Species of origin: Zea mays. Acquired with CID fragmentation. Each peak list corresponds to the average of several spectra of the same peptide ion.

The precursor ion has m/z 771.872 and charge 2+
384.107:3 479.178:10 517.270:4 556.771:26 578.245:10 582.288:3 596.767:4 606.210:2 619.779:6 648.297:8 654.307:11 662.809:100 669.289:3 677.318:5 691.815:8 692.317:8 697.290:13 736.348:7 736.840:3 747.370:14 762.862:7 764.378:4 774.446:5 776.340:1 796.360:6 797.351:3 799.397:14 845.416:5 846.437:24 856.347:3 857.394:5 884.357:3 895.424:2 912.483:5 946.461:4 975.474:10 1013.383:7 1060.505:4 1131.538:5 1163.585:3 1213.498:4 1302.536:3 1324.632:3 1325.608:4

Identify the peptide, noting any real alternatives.
  AFPDHEVVMVEGGR (99%)

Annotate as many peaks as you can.
479.178 PDHE internal, 517.270 y5, 556.771 y10++, 578.245 PDHEV internal, 648.297 y6, 654.307 y12-NH3++, 662.809 y12++, 669.289 a6, 677.318 PDHEVV internal, 697.290 b6, 736.348 y13++, 736.840 y13++ M+1, 747.370 y7, 762.862 parent-H2O++, 796.360 b7, 797.351 b7 M+1, 846.437 y8, 895.424 b8, 975.474 y9, 1324.632 y12

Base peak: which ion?
The identity of the m/z 662.809 peak is y12++: the last 12 residues (PDHEVVMVEGGR), charge 2+.

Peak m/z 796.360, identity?
You are looking at b7 at m/z 796.360, which corresponds to the first 7 residues (AFPDHEV), charge 1+.